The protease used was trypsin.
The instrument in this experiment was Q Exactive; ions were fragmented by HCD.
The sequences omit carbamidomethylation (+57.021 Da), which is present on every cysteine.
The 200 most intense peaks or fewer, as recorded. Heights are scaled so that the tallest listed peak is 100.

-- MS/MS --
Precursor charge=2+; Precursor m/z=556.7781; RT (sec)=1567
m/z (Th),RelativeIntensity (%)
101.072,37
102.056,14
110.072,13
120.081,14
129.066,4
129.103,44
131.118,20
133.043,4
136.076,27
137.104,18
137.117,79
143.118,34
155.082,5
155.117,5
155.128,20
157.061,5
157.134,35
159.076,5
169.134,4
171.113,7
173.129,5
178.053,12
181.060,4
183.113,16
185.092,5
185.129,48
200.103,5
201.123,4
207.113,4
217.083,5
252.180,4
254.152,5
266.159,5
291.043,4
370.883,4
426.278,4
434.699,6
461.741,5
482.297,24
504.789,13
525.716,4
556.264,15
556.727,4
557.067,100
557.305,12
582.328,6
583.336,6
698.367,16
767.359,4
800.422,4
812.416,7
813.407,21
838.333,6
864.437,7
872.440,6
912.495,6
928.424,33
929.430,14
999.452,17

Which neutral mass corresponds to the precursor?
1111.542 Da [(m/z − 1.00728) × 2].

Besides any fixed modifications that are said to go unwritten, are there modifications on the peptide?
Yes, it carries a heavy SILAC label on R10.

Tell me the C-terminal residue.
That is arginine (R).

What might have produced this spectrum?
LADDSEPTVR(+10) - very strong

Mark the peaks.
102.056 imm. E, 157.134 a2, 185.129 b2, 482.297 y4, 698.367 y6, 813.407 y7, 928.424 b9, 929.430 b9 isotope, 999.452 y9